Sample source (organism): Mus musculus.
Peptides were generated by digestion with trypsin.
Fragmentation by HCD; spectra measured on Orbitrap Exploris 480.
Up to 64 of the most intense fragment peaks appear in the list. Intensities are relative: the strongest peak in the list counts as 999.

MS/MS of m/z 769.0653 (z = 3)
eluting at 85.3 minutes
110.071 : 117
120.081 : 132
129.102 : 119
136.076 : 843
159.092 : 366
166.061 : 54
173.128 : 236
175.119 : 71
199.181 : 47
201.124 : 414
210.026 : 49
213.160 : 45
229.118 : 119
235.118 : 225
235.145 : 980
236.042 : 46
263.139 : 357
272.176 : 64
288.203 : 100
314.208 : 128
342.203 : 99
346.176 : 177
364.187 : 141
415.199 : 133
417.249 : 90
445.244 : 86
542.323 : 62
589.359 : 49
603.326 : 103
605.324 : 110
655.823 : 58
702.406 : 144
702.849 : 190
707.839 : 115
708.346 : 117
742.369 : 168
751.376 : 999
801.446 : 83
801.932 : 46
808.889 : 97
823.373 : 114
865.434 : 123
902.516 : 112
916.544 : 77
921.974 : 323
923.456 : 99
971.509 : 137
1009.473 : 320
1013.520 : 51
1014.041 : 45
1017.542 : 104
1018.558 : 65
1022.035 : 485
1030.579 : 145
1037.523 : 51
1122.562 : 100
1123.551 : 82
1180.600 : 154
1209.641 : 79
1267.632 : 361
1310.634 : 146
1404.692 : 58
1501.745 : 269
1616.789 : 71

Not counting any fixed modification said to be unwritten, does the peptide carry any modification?
No, none.

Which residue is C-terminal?
That is arginine (R).

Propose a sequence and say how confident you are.
YVTVLLDPHSYDTVVWELR
Match confidence: 99%

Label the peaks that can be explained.
y_1 175.119, y_2 288.203, y_3 417.249, y_4 603.326, y_7 902.516, y_8 1017.542, y_9 1180.600, y_10 1267.632, y_11 1404.692, y_11^2+ 702.849, y_12 1501.745, y_12^2+ 751.376, y_13^2+ 808.889, y_14^2+ 865.434, y_15^2+ 921.974, y_16^2+ 971.509, y_17^2+ 1022.035, b_2 263.139, b_3 364.187, y_12-H2O^2+ 742.369, y_17-NH3^2+ 1013.520, b_3-H2O 346.176, b_4-H2O 445.244, a_2 235.145, VT-CO internal 173.128, VT internal 201.124, VL internal 213.160, LD internal 229.118, PH internal 235.118, TVL internal 314.208, LLD internal 342.203, VWE internal 415.199, H immonium 110.071, Y immonium 136.076, W immonium 159.092